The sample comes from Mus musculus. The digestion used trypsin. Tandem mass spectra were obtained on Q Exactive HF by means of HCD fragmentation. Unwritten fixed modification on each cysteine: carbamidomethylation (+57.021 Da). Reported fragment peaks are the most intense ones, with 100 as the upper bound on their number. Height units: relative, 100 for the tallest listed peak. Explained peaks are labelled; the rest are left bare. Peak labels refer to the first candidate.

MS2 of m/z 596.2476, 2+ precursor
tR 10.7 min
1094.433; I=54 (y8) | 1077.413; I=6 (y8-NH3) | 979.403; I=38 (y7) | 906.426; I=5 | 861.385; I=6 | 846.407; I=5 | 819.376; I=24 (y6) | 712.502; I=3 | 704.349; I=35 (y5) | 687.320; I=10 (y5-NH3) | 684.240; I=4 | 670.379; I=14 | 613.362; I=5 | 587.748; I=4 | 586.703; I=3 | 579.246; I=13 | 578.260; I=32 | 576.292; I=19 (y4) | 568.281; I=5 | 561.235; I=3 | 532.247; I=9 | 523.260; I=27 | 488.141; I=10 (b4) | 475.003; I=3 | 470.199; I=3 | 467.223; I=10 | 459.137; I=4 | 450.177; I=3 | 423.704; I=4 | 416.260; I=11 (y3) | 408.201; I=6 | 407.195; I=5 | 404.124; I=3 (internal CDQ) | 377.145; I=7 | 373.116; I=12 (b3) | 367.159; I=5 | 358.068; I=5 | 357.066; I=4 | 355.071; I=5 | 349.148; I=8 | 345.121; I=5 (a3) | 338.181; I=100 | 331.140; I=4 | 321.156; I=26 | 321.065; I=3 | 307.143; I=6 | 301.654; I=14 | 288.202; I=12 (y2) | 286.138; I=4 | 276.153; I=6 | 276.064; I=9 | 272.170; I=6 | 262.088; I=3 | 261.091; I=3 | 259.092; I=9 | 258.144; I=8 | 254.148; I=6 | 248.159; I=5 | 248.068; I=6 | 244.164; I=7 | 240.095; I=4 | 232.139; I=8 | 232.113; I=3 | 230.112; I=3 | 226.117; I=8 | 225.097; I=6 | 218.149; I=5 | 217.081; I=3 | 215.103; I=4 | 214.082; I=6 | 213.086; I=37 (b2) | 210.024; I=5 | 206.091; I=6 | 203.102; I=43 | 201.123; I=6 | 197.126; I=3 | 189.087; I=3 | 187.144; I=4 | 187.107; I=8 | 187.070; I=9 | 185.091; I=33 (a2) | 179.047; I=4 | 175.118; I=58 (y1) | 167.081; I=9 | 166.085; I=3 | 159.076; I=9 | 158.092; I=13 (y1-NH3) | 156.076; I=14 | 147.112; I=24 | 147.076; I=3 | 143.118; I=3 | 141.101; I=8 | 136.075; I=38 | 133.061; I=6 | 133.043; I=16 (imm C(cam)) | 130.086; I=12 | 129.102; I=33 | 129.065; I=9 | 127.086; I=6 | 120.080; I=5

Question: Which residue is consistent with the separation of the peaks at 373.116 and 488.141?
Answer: The spacing of 115.025 matches aspartate (D), whose residue mass is 115.027.

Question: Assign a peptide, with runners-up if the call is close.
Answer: PDCDQCQLR
Assignment confidence: 0.99

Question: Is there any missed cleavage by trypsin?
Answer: There are none.

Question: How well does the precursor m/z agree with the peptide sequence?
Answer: The m/z calculates to 596.2477, so the error is -0.2 ppm.